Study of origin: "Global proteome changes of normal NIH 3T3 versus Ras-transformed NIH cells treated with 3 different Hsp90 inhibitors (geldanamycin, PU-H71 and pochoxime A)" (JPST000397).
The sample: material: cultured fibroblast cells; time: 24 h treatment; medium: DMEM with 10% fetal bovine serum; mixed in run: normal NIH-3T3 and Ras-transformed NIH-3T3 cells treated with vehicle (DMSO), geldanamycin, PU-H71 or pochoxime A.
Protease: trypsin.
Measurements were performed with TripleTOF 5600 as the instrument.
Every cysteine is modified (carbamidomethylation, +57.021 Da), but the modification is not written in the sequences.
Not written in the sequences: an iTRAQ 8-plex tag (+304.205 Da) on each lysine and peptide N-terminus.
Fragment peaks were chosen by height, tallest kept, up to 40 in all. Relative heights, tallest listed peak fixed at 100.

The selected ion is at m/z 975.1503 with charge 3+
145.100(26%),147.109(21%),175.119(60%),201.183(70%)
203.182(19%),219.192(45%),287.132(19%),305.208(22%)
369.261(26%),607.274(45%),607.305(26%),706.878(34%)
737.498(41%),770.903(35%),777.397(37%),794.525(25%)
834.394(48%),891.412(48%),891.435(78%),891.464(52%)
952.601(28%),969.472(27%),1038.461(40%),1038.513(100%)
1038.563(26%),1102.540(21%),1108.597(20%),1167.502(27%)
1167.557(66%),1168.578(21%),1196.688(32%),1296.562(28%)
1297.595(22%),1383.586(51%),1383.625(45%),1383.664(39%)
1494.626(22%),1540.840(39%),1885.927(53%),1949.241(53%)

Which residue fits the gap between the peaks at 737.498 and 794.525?
They sit 57.027 apart, and that matches glycine (G) (residue mass 57.021).

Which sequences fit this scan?
KGWSESEQSEEFGGGIATMER
Assignment confidence: high, 99%

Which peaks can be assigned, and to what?
175.119 [y1], 777.397 [y7], 891.435 [y9], 1038.513 [y10], 1167.557 [y11], 1383.625 [y13], 737.498 [b1], 369.261 [b1++], 794.525 [b2], 1196.688 [b5], 706.878 [b7++], 1540.840 [b8], 770.903 [b8++], 1885.927 [b11], 1102.540 [b15++], 287.132 [y2-NH3], 1494.626 [y14-NH3], 952.601 [a3], 969.472 [prec-NH3+++]